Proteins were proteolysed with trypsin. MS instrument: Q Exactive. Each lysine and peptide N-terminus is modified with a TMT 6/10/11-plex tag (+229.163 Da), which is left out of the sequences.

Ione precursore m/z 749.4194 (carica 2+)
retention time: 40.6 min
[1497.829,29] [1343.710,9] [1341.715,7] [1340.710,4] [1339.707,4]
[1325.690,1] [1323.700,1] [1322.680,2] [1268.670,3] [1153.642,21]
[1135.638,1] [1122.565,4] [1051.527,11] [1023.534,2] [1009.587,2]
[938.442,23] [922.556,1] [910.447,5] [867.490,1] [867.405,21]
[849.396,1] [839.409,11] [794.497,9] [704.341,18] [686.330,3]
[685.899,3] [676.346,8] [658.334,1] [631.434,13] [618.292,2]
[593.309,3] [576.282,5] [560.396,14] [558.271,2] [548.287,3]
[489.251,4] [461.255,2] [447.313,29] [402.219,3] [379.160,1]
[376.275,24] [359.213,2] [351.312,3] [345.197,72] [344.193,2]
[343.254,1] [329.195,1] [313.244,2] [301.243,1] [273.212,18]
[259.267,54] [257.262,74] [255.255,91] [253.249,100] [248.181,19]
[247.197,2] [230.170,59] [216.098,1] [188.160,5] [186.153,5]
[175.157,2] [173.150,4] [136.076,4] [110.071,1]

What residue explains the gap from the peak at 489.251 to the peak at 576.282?
Difference 87.031, in line with serine (S) (residue mass 87.032).

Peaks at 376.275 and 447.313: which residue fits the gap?
The gap comes to 71.038. The residue that fits is alanine (A), residue mass 71.037.

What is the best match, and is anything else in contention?
N[Deamidated]GSSQYAIAK - 0.99

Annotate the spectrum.
345.197  b1
230.170  cleaved tag
447.313  y2
1497.829  p
376.275  y1
938.442  b7
867.405  b6
1153.642  y9
704.341  b5
560.396  y3
631.434  y4
839.409  a6
1051.527  b8
794.497  y5
676.346  a5
910.447  a7
576.282  b4
136.076  immonium Y
1122.565  b9
489.251  b3
548.287  a4
402.219  b2
686.330  b5-H2O
461.255  a3
1009.587  y7
1023.534  a8
558.271  b4-H2O
849.396  b6-H2O
1135.638  y9-H2O
922.556  y6
379.160  internal-SQY

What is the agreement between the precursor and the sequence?
Calculated m/z: 749.4193; error: +0.1 ppm.

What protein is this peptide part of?
Histone H1 (P08283, Pisum sativum), residues 80 to 89; the same sequence is also encoded elsewhere (other genes: 14).

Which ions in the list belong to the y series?
y1, y2, y3, y4, y5, y6, y7 and y9.

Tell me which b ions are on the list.
b1, b2, b3, b4, b5, b6, b7, b8 and b9.